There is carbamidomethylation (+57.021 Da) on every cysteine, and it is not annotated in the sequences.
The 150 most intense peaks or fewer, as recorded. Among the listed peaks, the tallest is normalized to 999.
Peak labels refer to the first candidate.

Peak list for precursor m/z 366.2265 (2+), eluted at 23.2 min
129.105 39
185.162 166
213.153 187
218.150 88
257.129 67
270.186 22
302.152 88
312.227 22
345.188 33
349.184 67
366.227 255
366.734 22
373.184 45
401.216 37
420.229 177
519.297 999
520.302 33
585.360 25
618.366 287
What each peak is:
ion	m/z
y2	218.150
y3	349.184
y4	420.229
y5	519.297
y6	618.366
b3	312.227
a2	185.162
parent++	366.227
internal-VAM	302.152
y5 iso1	520.302
Possible sequences:
#1 IVVAMAK - confident
Mods: none
Elemental formula: C33H62N8O8S
Protein's organism: Mus musculus
Stretches of unproven order: A6-K7

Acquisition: Source species: Mus musculus. The proteins underwent trypsin digestion. Acquisition instrument: TripleTOF 5600.